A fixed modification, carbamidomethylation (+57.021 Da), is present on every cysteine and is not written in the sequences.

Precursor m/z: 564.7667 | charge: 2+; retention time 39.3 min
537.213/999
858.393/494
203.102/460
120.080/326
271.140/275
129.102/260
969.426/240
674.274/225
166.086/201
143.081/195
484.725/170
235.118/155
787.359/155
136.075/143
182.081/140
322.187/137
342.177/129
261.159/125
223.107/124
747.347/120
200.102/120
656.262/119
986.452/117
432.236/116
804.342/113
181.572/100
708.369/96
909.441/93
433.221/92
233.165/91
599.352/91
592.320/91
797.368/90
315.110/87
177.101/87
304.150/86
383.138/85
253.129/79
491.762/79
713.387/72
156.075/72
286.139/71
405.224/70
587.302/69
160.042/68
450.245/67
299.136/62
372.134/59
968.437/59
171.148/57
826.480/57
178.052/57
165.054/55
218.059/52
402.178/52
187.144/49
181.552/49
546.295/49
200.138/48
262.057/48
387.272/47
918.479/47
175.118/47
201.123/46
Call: AAQAIHPGCGF [secure]
PTMs: only the fixed ones
Monoisotopic mass: 1127.5182 Da
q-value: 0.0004
Taxon: Homo sapiens
Measured neutral mass: 1127.519 Da
Specificity: one end was not made by the enzyme
Order taken from the database: P7-G8
Identified fragments:
  166.09 y1 +F
  223.11 y2 +G
  383.14 y3 +C
  537.21 y5 +PG
  674.27 y6 +H
  787.36 y7 +I
  858.39 y8 +A
  986.45 y9 +Q
  143.08 b2 +AA
  271.14 b3 +Q
  342.18 b4 +A
  592.32 b6 +IH
  969.43 y9-NH3
  253.13 b3-H2O
  200.10 internal AQ
  218.06 internal GC
  235.12 internal HP
  315.11 internal PGC
  322.19 internal AIH
  372.13 internal PGCG
  405.22 internal IHPG
  450.25 internal QAIH
  120.08 imm(F)

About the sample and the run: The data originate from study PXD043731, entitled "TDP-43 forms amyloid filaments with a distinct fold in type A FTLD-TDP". Source species: Homo sapiens. Proteolytic enzyme: chymotrypsin. Tandem mass spectra were obtained on Orbitrap Eclipse by means of HCD fragmentation.